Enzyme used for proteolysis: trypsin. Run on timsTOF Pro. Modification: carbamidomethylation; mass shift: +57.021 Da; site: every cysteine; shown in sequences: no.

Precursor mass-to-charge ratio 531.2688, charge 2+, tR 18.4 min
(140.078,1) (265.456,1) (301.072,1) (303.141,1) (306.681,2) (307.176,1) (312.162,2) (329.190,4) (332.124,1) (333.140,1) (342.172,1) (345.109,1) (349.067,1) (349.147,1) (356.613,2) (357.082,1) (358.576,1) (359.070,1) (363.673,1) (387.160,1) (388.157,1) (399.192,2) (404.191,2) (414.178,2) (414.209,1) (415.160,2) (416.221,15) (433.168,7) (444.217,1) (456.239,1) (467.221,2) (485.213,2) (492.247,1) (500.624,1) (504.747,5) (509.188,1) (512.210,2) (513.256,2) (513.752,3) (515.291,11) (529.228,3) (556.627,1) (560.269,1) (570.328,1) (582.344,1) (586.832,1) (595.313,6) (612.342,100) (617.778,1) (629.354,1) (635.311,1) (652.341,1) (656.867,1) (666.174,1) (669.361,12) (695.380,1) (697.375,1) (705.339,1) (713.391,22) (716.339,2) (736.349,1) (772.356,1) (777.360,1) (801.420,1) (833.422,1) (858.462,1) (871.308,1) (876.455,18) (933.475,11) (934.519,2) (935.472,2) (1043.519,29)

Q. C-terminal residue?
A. Arginine (R).

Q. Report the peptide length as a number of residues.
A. It contains 10 residues.

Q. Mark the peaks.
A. 612.34: y6, 713.39: y7, 876.46: y8, 416.22: y4, 933.48: y9, 515.29: y5, 433.17: b4-NH3, 595.31: y6-NH3, 329.19: y3, 529.23: b5-H2O, 399.19: y4-NH3, 312.16: y3-NH3, 306.68: y6++, 332.12: b3-NH3, 772.36: b8-H2O, 695.38: y7-H2O, 349.15: b3

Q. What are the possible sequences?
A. QGYTPVSGPR (high, 99%)

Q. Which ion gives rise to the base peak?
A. The ion observed at m/z 612.342 is y6. It represents the last 6 residues (PVSGPR), charge 1+.